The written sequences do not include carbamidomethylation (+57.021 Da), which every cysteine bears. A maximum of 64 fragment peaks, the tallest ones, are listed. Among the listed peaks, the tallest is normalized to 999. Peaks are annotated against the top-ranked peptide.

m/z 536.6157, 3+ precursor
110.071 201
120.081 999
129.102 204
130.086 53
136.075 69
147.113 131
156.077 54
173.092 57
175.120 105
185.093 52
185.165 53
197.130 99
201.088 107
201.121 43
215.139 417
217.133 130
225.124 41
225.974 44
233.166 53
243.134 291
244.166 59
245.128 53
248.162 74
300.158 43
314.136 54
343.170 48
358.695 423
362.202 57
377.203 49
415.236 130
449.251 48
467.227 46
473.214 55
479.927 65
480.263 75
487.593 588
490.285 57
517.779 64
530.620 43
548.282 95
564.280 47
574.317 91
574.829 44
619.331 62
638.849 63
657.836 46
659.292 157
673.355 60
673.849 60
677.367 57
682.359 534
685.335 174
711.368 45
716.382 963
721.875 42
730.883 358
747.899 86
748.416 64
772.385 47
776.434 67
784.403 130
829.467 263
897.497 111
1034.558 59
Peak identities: 110.071 immonium H, 120.081 immonium F, 129.102 y1-H2O, 130.086 y1-NH3, 147.113 y1, 173.092 y3-NH3^2, 185.093 internal PS, 217.133 a2, 245.128 b2, 248.162 y2, 314.136 internal PSE, 343.170 y5^2, 362.202 y3, 449.251 y7^2, 467.227 internal SELH, 487.593 y12^3, 517.779 y8^2, 530.620 precursor-H2O^3, 548.282 y4, 564.280 internal PSELH, 574.317 y9^2, 638.849 y10^2, 673.355 y11-H2O^2, 673.849 y11-NH3^2, 682.359 y11^2, 685.335 y5, 721.875 y12-H2O^2, 730.883 y12^2, 784.403 y6, 897.497 y7, 1034.558 y8
Top candidate: FPSELHLVHWNTK (confidence 0.99)
Mods: none | Elemental formula: C76H110N20O19 | Calculated mass: 1606.8256 Da | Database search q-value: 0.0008 | Observed mass: 1606.825 Da | Order not fixed by the main ion series: none
Probable second peptide in the scan: EILPELTEK [z=2] - 243.134 b2, 377.203 y3, 490.285 y4, 619.331 y5, 716.382 y6, 829.467 y7

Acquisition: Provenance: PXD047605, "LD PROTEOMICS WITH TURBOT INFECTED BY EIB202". The biological material was derived from Scophthalmus maximus. Cleaved with trypsin. Note that the data were acquired on Q Exactive HF with HCD fragmentation.